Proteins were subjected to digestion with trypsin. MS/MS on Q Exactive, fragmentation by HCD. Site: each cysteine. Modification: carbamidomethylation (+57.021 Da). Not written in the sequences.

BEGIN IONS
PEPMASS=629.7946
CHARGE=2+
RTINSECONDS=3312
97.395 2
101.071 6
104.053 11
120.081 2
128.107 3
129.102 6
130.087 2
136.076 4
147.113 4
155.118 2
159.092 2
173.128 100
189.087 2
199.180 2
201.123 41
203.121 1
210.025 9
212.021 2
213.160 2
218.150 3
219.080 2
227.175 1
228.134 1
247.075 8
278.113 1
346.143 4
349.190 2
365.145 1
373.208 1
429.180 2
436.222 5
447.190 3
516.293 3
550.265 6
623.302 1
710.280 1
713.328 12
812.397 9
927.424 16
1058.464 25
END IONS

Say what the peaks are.
147.11 y(1) +K
218.15 y(2) +A
349.19 y(3) +M
436.22 y(4) +S
550.27 y(5) +N
713.33 y(6) +Y
812.40 y(7) +V
927.42 y(8) +D
1058.46 y(9) +M
201.12 b(2) +TV
447.19 b(4) +MD
129.10 y(1)-H2O
130.09 y(1)-NH3
429.18 b(4)-H2O
173.13 a(2)
219.08 internal-SM
247.08 internal-MD
278.11 internal-YN
346.14 internal-VMD
365.15 internal-YNS
104.05 M immonium
136.08 Y immonium

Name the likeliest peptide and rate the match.
* TVMDVYNSMAK - firm

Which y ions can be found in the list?
y1, y2, y3, y4, y5, y6, y7, y8 and y9.

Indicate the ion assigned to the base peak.
The peak at m/z 173.128 belongs to a(2), i.e. the first 2 residues (TV), charge 1+, minus CO.

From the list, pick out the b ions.
b2 and b4.